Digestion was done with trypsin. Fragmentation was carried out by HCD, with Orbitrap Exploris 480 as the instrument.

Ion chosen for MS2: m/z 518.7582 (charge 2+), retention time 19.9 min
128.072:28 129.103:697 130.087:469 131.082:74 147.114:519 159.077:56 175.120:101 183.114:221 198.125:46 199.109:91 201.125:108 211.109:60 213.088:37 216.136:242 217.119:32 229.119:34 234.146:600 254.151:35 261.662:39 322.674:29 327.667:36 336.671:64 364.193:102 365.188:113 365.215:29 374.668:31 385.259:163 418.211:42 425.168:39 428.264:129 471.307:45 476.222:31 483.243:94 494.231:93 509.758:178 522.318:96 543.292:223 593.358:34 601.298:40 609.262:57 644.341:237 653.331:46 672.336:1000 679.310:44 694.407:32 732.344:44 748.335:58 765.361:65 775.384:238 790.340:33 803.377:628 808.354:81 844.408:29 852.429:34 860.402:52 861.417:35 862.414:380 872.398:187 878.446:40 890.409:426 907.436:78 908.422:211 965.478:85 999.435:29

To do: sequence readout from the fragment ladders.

For the precursor at m/z 518.7582 in charge state 2+, the neutral mass is 1035.502 Da.

Reading the y ions from the C-terminus, with water plus a proton (19.018) as the start:
y1 147.114: +128.096 = K
y2 234.146: +87.032 = S
y3 365.188: +131.042 = M
y4 494.231: +129.043 = E
y5 609.262: +115.031 = D
y6 765.361: +156.099 = R
y7 878.446: +113.085 = L/I
y8 965.478: +87.032 = S
Final y -> MH+: 71.03 = A

Series: b; read from: N-terminus; start: a proton (1.007):
b2 159.077: +158.070 = tentatively A + S, or G + T, order unknown
b4 428.264: +269.187 = tentatively L/I + R, order unknown
b5 543.292: +115.028 = D
b6 672.336: +129.044 = E
b7 803.377: +131.041 = M
b8 890.409: +87.032 = S
Beyond the last b ion, up to the whole peptide (MH+, less water): 128.09 = K

Peptide: ASIRDEMSK | calculated mass: 1035.502 Da. Caveat: nothing in these steps tells L from I.

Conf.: 99%
Annotation:
m/z 129.103: y1-H2O
m/z 130.087: y1-NH3
m/z 131.082: a2
m/z 147.114: y1
m/z 159.077: b2
m/z 183.114: SI-H2O internal
m/z 201.125: SI internal
m/z 216.136: y2-H2O
m/z 217.119: y2-NH3
m/z 234.146: y2
m/z 254.151: b3-H2O
m/z 327.667: b6-H2O++
m/z 336.671: b6++
m/z 365.188: y3
m/z 374.668: y6-NH3++
m/z 428.264: b4
m/z 476.222: y4-H2O
m/z 483.243: y8++
m/z 494.231: y4
m/z 509.758: precursor-H2O++
m/z 543.292: b5
m/z 609.262: y5
m/z 644.341: a6
m/z 672.336: b6
m/z 748.335: y6-NH3
m/z 765.361: y6
m/z 775.384: a7
m/z 803.377: b7
m/z 861.417: y7-NH3
m/z 862.414: a8
m/z 872.398: b8-H2O
m/z 878.446: y7
m/z 890.409: b8
m/z 965.478: y8